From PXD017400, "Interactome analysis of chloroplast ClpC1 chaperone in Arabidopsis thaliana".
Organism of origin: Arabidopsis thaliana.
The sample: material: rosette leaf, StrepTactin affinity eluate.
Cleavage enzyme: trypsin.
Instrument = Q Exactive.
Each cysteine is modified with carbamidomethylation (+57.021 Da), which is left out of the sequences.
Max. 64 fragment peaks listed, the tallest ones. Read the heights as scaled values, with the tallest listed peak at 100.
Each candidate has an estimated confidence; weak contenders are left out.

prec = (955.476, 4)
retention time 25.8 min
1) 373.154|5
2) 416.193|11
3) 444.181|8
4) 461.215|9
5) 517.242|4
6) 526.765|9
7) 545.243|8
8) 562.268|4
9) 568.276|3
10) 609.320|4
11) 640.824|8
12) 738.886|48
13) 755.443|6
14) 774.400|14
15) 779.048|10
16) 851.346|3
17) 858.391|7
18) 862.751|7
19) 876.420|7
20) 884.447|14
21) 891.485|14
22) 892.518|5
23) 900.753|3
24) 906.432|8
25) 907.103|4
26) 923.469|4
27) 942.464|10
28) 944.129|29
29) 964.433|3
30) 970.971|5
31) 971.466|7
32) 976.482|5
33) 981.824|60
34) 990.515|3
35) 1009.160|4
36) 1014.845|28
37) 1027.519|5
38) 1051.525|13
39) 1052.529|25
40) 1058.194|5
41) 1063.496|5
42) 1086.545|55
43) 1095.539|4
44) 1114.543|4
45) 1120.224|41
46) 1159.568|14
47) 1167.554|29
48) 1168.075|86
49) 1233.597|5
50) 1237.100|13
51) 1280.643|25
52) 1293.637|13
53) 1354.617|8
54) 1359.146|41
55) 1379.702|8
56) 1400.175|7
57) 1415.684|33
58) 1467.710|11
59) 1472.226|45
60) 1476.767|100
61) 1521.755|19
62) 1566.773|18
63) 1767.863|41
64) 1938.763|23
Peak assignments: 444.18 [b5-17]; 461.22 [b5]; 526.77 [y9^2]; 545.24 [b6-17]; 562.27 [b6]; 640.82 [y11^2]; 738.89 [y13^2]; 755.44 [y7]; 774.40 [y14^2]; 779.05 [y22^3]; 862.75 [y24^3]; 876.42 [b9]; 884.45 [y16^2]; 906.43 [y25^3]; 944.13 [y26^3]; 981.82 [y27^3]; 1014.85 [y28^3]; 1052.53 [y9]; 1086.55 [y30^3]; 1120.22 [y31^3]; 1159.57 [y22-17^2]; 1167.55 [y10]; 1168.08 [y22^2]; 1280.64 [y11]; 1293.64 [y24^2]; 1359.15 [y25^2]; 1379.70 [y12]; 1415.68 [y26^2]; 1467.71 [b14-17]; 1472.23 [y27^2]; 1476.77 [y13]; 1521.76 [y28^2]; 1767.86 [y16]
Sequence: GAANFTSQVIIMNHPGQIGN[Deamidated]GYAPVLDCHTSHIAVK
Estimated probability: 0.90
Lower-ranked matches: none found
PTMs: deamidation on N20
Molecular formula: C167H260N48O51S2
Share of listed intensity explained: 80%
Bond coverage: 16 of 35
Precursor neutral mass: 3817.875 Da
Order taken from the database: G1-F5, S7-Q8, N13-H14, P15-N20, G21-Y22, C28-H29, T30-K36